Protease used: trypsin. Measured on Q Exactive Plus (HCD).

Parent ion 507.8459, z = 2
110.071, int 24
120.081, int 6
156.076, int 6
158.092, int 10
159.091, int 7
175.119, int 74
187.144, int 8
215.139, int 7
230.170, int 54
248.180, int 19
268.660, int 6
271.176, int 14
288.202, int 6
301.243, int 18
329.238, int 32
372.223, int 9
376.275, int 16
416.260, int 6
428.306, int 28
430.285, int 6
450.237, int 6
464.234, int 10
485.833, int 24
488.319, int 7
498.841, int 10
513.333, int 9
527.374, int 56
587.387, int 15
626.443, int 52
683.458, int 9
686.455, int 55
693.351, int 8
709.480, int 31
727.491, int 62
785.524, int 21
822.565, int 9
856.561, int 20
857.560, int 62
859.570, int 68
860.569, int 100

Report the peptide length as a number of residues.
A total of 7 residues.

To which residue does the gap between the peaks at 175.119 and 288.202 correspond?
Difference 113.083, in line with leucine or isoleucine (L/I) (residue mass 113.084).

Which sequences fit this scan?
(tmt)-VVVVTIR (almost certain)

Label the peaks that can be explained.
y1-NH3 = 158.092 | y1 = 175.119 | internal TI-CO = 187.144 | internal TI = 215.139 | whole tag = 230.170 | y2-NH3 = 271.176 | y2 = 288.202 | a1 = 301.243 | b1 = 329.238 | y3-NH3 = 372.223 | b2 = 428.306 | y4 = 488.319 | precursor-H2O^2 = 498.841 | b3 = 527.374 | y5 = 587.387 | b4 = 626.443 | y6 = 686.455 | b5-H2O = 709.480 | b5 = 727.491 | b6-H2O = 822.565

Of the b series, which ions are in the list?
b1, b2, b3, b4 and b5.

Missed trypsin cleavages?
Missed sites: 0.